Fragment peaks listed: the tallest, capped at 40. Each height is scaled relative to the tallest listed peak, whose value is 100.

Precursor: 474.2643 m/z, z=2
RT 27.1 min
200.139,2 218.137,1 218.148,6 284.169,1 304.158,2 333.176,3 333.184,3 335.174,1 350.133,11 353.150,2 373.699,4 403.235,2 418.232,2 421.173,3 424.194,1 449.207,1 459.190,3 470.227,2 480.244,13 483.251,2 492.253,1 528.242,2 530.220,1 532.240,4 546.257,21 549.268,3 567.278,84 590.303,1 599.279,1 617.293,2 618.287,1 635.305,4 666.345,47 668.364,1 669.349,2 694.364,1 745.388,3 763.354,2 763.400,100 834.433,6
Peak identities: 218.148: y2 | 333.176: y3 | 480.244: y4 | 567.278: y5 | 666.345: y6 | 763.400: y7 | 834.433: y8 | 200.139: y2-18 | 549.268: y5-18 | 745.388: y7-18 | 350.133: internal SFD | 421.173: internal SFDA | 546.257: internal PVSFD | 617.293: internal PVSFDA
Possible identities:
* LAPVSFDAK [firm]
Formula: C44H70N10O13
Share of listed intensity explained: 86%
Bond coverage: 7 of 8
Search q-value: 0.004
Protein: Invasion protein B homolog BruAb1_0366 (BruAb1_0366, Q57F20)
Residues: 120-128
Species: Brucella abortus
Measured neutral mass: 946.514 Da

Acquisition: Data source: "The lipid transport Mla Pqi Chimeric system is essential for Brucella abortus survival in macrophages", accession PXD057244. The specimen is from Brucella abortus. Sample conditions: material: cell lysate; extract: Strep-tag affinity pull-down of MpcA (MagStrep XT beads). Digestion protease: trypsin. Instrument: timsTOF Pro.